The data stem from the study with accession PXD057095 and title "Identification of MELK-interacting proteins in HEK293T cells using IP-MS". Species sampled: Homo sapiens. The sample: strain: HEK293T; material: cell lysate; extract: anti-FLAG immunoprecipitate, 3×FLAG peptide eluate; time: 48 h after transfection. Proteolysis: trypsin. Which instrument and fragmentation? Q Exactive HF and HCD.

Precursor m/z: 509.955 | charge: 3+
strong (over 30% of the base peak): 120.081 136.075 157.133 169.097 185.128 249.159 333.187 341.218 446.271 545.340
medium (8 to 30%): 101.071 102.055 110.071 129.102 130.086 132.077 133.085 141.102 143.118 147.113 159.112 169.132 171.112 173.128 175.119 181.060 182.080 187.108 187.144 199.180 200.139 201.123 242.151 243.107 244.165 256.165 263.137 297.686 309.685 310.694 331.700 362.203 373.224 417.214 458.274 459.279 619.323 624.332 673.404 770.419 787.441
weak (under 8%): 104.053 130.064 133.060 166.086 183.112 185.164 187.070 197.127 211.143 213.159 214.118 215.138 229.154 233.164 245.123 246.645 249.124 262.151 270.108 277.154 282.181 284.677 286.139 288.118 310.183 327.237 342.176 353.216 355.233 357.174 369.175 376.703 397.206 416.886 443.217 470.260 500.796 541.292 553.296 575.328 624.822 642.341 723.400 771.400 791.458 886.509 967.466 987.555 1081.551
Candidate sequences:
1) LAAVDATVNQVLASR (confident)
Elemental formula: C65H114N20O22; Explained intensity: 37%; Bond coverage: 13 of 14; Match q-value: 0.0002; Protein match: Protein disulfide-isomerase A6 (PDIA6, Q15084); Residues: 217-231; Species: Homo sapiens; Observed mass: 1526.843 Da
Peaks accounted for: 175.119 y1; 262.151 y2; 333.187 y3; 446.271 y4; 545.340 y5; 673.404 y6; 787.441 y7; 886.509 y8; 987.555 y9; 185.128 b2; 256.165 b3; 355.233 b4; 470.260 b5; 541.292 b6; 642.341 b7; 245.123 y2-NH3; 770.419 y7-NH3; 624.332 b7-H2O; 723.400 b8-H2O; 157.133 a2; 327.237 a4; 242.151 internal AAV; 270.108 internal DAT-H2O; 286.139 internal AVD; 288.118 internal DAT; 341.218 internal QVL; 342.176 internal VNQ; 357.174 internal AAVD; 101.071 immonium Q